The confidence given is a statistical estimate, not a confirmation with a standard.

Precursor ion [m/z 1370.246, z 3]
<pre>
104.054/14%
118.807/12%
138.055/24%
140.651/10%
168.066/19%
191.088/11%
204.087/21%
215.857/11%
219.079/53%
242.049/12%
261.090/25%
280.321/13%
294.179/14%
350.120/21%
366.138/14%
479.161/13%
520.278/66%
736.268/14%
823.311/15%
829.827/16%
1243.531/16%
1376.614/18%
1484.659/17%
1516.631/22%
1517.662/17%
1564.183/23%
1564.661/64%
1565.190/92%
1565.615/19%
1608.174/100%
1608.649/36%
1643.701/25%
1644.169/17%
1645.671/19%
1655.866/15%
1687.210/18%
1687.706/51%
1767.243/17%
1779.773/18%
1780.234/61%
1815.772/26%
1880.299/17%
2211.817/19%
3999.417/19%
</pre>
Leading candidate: SMMEAGESASPAN[Deamidated]ILEDDNEEEIESADQEEEAHPEFK
Confidence: low, 45%
Runners-up: SMMEAGESASPANILEDDN[Deamidated]EEEIESADQEEEAHPEFK, low, 45%
Taxon: Homo sapiens | Measured neutral mass: 4107.716 Da
Fragment matches (best match): immonium M (104.054); a2+ (191.088); b2+ (219.079); internal ME (261.090); y2+ (294.179); b3+ (350.120); b4+ (479.161); y4+ (520.278); b7+ (736.268); b8+ (823.311); y13+ (1516.631); y27++ (1564.661); y28++ (1608.174); y29++ (1643.701); y14+ (1645.671); y30++ (1687.210); y30++ isotope (1687.706); y32++ (1780.234); y33++ (1815.772); y34++ (1880.299)

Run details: Sample species: Homo sapiens. Protease: trypsin. Spectra were acquired by HCD fragmentation.